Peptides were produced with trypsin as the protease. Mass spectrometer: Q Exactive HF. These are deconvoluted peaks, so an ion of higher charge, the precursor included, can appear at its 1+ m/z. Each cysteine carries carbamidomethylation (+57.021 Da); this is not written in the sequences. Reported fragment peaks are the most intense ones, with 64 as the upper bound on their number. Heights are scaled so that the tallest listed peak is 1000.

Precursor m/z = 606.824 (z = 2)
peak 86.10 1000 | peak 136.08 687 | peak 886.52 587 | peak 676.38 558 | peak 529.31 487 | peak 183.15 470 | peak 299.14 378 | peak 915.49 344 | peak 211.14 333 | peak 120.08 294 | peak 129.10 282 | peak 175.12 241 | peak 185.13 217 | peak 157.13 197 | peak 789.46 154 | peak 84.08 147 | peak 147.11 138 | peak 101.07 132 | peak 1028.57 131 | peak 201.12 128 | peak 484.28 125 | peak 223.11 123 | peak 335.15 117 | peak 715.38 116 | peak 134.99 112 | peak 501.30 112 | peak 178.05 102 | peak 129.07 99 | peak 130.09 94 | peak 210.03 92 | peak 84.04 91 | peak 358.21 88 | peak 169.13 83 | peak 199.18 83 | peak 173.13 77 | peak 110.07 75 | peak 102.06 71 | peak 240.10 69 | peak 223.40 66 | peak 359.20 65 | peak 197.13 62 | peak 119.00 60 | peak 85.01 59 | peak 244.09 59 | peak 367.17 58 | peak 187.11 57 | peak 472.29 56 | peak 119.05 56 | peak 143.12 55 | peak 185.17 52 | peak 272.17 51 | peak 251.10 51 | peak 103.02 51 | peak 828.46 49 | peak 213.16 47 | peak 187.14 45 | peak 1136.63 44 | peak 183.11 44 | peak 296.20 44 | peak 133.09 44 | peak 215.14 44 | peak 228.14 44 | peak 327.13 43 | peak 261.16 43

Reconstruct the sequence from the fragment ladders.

With m/z 606.824 and charge 2+, the precursor has a neutral mass of 1211.633 Da.

Reading from the C-terminal end, the y series starts at water plus a proton (19.018):
y1 175.12: +156.10 = R
y? 529.31: +354.19 = an unassigned stretch
y? 676.38: +147.07 = F
y? 789.46: +113.08 = L/I
y? 886.52: +97.06 = P
Delta mass, final y ion to intact peptide (MH+): 326.12 = possibly Y + Y

From these steps alone: [326.12]PLF[354.19]R. L stands for leucine or isoleucine, which have the same mass.

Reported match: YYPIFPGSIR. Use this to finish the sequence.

The gap of 326.12 is YY, calculated 326.127.
The gap of 354.19 is PGSI, calculated 354.190.
Whole peptide: calculated 1211.634 Da, measured 1211.633.

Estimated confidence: near certain
Fragment assignments: 86.10 -> imm. L/I; 120.08 -> imm. F; 136.08 -> imm. Y; 173.13 -> internal SI-CO; 175.12 -> y1; 183.11 -> internal SI-H2O; 183.15 -> internal PI-CO; 201.12 -> internal SI; 211.14 -> internal PI; 261.16 -> internal IF; 299.14 -> a2; 327.13 -> b2; 358.21 -> internal PIF; 529.31 -> y5; 676.38 -> y6; 789.46 -> y7; 886.52 -> y8